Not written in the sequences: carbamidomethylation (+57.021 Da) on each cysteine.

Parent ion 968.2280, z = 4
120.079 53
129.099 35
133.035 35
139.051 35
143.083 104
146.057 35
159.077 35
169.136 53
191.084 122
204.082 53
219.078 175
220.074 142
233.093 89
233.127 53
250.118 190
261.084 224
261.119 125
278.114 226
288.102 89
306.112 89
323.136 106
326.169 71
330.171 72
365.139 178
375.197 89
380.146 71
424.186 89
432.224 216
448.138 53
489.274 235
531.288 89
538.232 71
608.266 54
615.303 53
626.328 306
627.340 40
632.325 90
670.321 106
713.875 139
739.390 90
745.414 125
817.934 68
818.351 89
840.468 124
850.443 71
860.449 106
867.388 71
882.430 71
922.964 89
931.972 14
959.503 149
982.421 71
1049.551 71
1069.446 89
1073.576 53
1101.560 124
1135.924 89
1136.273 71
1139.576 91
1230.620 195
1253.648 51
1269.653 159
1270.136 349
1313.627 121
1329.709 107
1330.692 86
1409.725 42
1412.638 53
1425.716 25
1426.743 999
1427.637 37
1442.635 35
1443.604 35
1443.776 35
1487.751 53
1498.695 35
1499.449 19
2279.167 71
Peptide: SMSCPSTGLTEDVLTHIGNVASSVPVENFTIHGGLSR, very likely
Modifications: only the fixed ones | Elemental formula: C164H265N47O57S2 | Monoisotopic mass: 3868.8724 Da | Backbone bonds with an ion: 10 of 36 | Measured neutral mass: 3868.883 Da | Order taken from the database: S1-M2, C4-A21, S22-V24, N28-F29, T30-I31, G33-R37
Peaks accounted for: 489.274 [y5] | 626.328 [y6 +H] | 840.468 [y8 +TI] | 1101.560 [y10 +NF] | 1230.620 [y11 +E] | 1329.709 [y12 +V] | 1426.743 [y13 +P] | 713.875 [y13^2+] | 850.443 [y16^2+ +SSV] | 219.078 [b2 +SM] | 306.112 [b3 +S] | 1409.725 [y13-17] | 288.102 [b3-18] | 448.138 [b4-18] | 191.084 [a2] | 278.114 [a3] | 326.169 [internal PVE] | 120.079 [imm(F)]

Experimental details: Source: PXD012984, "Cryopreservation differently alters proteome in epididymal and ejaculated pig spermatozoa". This one is from Sus scrofa domesticus. The sample: material: spermatozoa. The protease here was trypsin. The measurements were made on TripleTOF 5600.